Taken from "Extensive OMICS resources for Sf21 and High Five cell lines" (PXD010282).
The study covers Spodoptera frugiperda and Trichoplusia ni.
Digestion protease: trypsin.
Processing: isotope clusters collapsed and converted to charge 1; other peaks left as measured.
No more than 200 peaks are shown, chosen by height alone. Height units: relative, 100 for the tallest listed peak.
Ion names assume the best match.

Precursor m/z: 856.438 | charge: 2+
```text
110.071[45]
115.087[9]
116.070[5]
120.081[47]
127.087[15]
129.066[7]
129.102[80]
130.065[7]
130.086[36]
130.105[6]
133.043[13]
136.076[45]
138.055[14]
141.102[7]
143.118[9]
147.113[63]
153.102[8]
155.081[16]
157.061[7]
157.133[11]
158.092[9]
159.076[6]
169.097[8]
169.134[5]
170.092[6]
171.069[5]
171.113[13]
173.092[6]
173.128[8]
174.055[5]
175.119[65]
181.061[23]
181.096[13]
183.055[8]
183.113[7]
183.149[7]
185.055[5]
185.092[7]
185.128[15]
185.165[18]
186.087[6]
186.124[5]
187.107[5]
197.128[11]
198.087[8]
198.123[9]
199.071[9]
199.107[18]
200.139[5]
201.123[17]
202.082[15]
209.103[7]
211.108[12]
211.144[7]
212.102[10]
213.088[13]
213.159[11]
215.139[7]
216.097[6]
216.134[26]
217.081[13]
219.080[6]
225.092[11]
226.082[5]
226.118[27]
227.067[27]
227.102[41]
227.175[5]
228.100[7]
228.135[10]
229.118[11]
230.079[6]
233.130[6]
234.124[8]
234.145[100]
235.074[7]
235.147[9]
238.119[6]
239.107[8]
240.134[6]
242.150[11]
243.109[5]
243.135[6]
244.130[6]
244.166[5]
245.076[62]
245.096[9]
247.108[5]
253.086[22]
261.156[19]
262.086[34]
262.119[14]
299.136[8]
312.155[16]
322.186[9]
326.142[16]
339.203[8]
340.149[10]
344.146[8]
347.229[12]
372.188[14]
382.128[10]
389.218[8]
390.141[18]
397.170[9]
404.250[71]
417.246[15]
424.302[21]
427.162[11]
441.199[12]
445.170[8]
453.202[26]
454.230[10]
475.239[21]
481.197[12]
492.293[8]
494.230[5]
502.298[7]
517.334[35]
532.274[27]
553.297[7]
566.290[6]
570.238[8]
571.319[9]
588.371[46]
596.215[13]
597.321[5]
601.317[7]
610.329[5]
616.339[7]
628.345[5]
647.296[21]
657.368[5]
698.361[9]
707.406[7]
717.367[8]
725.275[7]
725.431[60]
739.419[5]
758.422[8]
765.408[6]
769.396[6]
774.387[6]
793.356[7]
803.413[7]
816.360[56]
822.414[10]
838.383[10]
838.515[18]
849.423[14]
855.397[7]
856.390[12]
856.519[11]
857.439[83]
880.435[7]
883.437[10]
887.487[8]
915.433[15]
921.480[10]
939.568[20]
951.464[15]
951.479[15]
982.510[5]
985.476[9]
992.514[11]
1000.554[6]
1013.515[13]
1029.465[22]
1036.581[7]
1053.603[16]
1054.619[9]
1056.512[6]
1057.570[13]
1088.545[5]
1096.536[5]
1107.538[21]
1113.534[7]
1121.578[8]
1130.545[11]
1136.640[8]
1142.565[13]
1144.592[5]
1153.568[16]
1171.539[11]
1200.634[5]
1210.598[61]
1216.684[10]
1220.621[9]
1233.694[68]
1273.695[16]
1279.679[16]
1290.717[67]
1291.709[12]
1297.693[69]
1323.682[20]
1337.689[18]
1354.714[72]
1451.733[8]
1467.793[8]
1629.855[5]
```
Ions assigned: 147.113 y1, 234.145 y2, 347.229 y3, 404.250 y4, 517.334 y5, 588.371 y6, 725.431 y7, 838.515 y8, 939.568 y9, 1053.603 y10, 1200.634 y11, 1297.693 y12, 1354.714 y13, 1467.793 y14, 245.076 b2, 129.102 y1-H2O, 130.086 y1-NH3, 216.134 y2-H2O, 1036.581 y10-NH3, 1136.640 y11-CH4SO, 1233.694 y12-CH4SO, 1279.679 y12-H2O, 1290.717 y13-CH4SO, 1337.689 y13-NH3, 227.067 b2-H2O, 340.149 b3-H2O, 397.170 b4-H2O, 774.387 b15-H2O++, 217.081 a2, 242.150 internal ALG, 322.186 internal LHA, 110.071 immonium H, 130.105 y1-H2O M+1, 235.147 y2 M+1, 1291.709 y13-CH4SO M+1
Assignment: EDIGPM(ox)NTLHALGLSK
Conf.: 99%
Other contenders: -
PTMs: oxidation on M6; Molecular formula: C73H122N20O25S; Intensity explained: 36%; Bond coverage: 14 of 15; Measured neutral mass: 1710.861 Da